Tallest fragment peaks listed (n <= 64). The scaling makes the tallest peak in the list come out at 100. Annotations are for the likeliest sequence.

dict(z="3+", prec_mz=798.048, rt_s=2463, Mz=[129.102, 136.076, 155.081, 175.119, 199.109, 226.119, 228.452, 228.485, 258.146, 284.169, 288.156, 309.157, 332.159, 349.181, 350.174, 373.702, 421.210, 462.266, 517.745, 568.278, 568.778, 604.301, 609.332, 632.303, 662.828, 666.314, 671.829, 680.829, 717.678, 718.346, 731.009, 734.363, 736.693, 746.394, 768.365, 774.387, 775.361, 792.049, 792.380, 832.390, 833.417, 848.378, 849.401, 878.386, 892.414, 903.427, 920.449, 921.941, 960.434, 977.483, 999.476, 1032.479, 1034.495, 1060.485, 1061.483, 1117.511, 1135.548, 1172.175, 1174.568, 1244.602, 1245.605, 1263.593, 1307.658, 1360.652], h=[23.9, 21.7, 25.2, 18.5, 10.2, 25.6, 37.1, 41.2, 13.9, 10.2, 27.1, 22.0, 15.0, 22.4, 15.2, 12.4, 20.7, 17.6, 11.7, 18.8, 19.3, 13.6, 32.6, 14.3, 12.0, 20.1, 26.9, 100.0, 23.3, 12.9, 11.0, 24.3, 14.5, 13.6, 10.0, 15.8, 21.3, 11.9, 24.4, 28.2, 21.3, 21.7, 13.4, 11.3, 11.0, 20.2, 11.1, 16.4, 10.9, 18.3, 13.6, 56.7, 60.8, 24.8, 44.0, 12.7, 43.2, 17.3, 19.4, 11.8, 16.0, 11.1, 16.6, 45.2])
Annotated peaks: 175.119 -> y1; 349.181 -> y3; 462.266 -> y4; 609.332 -> y5; 746.394 -> y6; 373.702 -> y6^2; 833.417 -> y7; 920.449 -> y8; 977.483 -> y9; 1034.495 -> y10; 517.745 -> y10^2; 1135.548 -> y11; 568.278 -> y11^2; 1263.593 -> y13; 632.303 -> y13^2; 1360.652 -> y14; 680.829 -> y14^2; 921.941 -> y20^2; 717.678 -> y24^3; 775.361 -> b10; 832.390 -> b11; 903.427 -> b12; 1032.479 -> b13; 892.414 -> b22^2; 332.159 -> y3-NH3; 960.434 -> y9-NH3; 1117.511 -> y11-H2O; 1245.605 -> y13-H2O; 671.829 -> y14-H2O^2; 792.049 -> precursor-H2O^3; 792.380 -> precursor-NH3^3; 155.081 -> int(PG); 226.119 -> int(PGA); 288.156 -> int(ISS); 309.157 -> int(PGPG); 568.778 -> y11^2 isotope
Peptide call: SPGPGPGPGAGAEPGATGGSSHFISSR, very strong
Monoisotopic mass: 2391.1203 Da | Protein match: ATPase family AAA domain-containing protein 2B (ATAD2B, Q9ULI0) | Protein positions: 16-42 | Taxon: Homo sapiens | Stretches of unproven order: S1-G3, P4-G7, P8-A10, G15-A16

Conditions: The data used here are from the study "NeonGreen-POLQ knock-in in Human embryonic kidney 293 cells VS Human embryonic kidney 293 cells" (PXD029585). Taxon: Homo sapiens. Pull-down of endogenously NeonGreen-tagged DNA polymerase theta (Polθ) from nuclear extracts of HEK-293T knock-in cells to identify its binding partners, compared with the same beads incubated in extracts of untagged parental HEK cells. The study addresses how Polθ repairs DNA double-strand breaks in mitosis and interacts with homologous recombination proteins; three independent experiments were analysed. Experimental condition: strain: HEK-293T; material: nuclear extract; extract: mNeonGreen-Trap immunoprecipitation. Protease for the digest: trypsin. Spectra were acquired by HCD fragmentation; the instrument was Orbitrap Exploris 480.